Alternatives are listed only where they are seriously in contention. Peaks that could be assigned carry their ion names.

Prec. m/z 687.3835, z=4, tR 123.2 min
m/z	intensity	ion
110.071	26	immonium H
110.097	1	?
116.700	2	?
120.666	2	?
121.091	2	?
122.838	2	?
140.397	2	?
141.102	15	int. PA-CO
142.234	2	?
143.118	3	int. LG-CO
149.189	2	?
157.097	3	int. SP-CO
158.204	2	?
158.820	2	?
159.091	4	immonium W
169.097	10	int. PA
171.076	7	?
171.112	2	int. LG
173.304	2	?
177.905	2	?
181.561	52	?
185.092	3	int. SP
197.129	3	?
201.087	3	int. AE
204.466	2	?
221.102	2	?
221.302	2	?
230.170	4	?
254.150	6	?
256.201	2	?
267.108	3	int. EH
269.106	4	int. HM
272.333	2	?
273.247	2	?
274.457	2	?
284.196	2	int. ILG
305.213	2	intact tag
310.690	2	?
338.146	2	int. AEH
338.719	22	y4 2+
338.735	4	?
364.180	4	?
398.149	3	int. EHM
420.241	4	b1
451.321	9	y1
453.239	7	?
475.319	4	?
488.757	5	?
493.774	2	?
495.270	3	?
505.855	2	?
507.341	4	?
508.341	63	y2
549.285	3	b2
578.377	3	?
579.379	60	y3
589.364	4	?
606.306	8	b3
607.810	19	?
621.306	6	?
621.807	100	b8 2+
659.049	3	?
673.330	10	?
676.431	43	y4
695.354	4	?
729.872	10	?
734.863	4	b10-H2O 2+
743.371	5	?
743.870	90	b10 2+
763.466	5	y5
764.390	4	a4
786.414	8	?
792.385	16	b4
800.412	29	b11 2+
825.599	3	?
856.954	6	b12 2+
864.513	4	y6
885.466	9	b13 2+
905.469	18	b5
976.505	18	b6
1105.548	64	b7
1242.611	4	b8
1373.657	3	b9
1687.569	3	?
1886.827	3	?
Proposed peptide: [TMTpro]-DEGWLAEHMLILGITSPAGK[TMTpro]
Certainty: confident, 99%
Modifications: a TMTpro tag on the N-terminus and a TMTpro tag on K20
Precursor mass error: +1.0 ppm
Explained intensity: 75%
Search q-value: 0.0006
Taxon: Homo sapiens
Order taken from the database: none

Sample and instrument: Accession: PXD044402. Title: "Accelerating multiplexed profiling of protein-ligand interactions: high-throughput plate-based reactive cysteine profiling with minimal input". Organism of origin: Homo sapiens. Cleavage enzyme: trypsin. Instrument used: Orbitrap Eclipse. Fragmentation used: HCD.